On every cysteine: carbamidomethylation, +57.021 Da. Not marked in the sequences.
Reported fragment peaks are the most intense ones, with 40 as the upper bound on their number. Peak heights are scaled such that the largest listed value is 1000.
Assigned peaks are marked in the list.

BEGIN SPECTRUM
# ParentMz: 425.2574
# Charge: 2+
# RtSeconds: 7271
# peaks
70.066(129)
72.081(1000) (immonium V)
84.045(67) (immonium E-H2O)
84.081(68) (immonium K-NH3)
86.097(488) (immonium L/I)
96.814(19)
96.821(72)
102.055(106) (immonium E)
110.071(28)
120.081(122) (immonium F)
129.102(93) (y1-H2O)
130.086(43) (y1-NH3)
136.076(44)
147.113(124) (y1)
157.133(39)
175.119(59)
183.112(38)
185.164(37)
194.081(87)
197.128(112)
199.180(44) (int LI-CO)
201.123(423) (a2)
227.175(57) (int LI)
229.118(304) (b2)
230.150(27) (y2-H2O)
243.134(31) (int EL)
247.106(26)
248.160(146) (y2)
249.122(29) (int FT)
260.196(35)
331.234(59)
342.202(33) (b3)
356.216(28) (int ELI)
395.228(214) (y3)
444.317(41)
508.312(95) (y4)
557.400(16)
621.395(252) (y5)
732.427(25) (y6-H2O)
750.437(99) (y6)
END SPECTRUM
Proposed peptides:
  VELIFTK (99%)
Modifications: none | Precursor error: -0.6 ppm | Intensity explained: 82% | Bonds covered: 6 of 6 | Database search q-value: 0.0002 | Precursor neutral mass: 848.500 Da | Order not shown by the fragments: none

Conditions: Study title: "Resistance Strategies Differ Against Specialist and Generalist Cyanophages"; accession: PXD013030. Recorded for this sample: organism: Synechococcus; treatment: cyanophage infection. Protease used: trypsin. Fragment spectra were generated by HCD and measured on Q Exactive.